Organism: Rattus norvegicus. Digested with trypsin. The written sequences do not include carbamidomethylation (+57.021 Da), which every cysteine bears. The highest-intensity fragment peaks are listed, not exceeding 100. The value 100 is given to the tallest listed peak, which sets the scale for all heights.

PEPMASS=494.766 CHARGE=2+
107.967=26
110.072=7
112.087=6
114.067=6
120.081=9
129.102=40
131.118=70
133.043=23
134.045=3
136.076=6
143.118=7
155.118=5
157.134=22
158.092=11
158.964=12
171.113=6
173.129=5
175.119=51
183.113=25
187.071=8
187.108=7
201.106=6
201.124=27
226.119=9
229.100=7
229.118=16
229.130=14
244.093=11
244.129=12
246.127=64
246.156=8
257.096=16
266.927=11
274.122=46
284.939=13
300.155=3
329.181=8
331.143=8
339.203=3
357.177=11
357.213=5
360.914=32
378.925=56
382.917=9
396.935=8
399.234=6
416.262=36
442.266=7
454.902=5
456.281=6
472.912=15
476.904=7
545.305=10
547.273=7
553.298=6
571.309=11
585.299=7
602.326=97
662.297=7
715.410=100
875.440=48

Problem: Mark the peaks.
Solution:
mz,ion
112.087,imm(R-NH3)
133.043,imm(C(cam))
134.045,imm(C(cam)) iso1
143.118,internal-LG-CO
158.092,y1-NH3
171.113,internal-LG
175.119,y1
187.071,internal-GE
229.130,y2-NH3
244.093,internal-GEG
246.127,a2
246.156,y2
274.122,b2
300.155,internal-LGE
331.143,internal-CLG
357.177,internal-LGEG
399.234,y4-NH3
416.262,y4
545.305,y5
585.299,y6-NH3
602.326,y6
715.410,y7
875.440,y8

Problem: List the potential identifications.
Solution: ICLGEGIAR (very high, 99%)

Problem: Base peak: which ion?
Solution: m/z 715.410 = y7; the last 7 residues (LGEGIAR), charge 1+.

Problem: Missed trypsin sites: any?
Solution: No missed cleavages.